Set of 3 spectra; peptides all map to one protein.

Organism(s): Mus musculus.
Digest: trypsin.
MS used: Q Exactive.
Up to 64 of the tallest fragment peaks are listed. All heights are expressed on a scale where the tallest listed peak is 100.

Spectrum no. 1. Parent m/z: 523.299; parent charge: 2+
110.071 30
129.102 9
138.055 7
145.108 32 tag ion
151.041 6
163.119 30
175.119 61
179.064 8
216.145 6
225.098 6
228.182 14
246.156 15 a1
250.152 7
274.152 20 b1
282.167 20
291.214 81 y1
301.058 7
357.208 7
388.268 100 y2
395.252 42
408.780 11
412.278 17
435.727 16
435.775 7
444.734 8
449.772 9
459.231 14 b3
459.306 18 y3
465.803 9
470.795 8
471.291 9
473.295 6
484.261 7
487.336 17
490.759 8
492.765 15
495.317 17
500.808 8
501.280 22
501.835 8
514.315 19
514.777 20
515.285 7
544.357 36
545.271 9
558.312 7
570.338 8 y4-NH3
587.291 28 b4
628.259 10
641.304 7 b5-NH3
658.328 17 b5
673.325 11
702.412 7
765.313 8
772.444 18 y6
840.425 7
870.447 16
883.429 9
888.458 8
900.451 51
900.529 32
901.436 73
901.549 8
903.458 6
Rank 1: [iTRAQ4plex]-EANQAPK[iTRAQ4plex]
Confidence: confident, 98%

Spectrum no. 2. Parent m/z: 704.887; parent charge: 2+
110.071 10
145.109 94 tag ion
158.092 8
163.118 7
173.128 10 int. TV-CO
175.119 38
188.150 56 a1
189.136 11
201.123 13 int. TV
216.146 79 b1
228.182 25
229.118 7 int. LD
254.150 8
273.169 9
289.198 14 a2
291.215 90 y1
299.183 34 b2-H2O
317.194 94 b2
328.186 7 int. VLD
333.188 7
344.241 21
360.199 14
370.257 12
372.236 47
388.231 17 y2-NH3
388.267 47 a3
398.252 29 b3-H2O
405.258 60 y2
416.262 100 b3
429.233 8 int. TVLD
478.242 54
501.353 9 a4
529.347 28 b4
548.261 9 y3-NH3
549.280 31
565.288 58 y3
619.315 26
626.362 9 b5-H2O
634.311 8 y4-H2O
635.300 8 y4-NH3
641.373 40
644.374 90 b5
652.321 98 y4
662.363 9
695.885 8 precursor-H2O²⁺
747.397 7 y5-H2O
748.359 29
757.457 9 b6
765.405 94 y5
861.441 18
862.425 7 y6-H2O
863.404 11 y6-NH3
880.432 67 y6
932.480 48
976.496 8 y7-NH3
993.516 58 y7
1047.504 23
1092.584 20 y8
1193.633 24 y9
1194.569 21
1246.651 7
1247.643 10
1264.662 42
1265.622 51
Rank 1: [iTRAQ4plex]-ATVLDLSC[Carbamidomethyl]NK[iTRAQ4plex]
Confidence: confident, 99%

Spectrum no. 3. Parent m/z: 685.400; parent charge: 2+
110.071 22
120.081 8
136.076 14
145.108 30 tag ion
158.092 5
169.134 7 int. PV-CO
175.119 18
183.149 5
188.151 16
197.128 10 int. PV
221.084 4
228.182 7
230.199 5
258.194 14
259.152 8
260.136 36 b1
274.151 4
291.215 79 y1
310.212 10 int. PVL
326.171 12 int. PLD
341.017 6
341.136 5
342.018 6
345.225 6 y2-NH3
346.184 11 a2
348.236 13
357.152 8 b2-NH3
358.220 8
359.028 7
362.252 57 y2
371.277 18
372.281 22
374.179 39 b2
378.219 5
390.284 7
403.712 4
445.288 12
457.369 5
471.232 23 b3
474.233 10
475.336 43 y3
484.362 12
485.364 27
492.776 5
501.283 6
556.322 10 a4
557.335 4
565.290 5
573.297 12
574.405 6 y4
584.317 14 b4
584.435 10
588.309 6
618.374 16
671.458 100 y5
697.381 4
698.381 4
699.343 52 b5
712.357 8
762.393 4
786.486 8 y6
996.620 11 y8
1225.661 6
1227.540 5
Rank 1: [iTRAQ4plex]-DNPLDPVLAK[iTRAQ4plex]
Confidence: confident, 99%

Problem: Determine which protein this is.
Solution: Leucine-rich repeat-containing protein 59 (Lrrc59, Q922Q8).

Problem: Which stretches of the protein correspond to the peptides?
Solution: ATVLDLSCNK (41-50), DNPLDPVLAK (117-126), EANQAPK (220-226).

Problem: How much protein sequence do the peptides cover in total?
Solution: 27 of 307 amino acid residues (9%).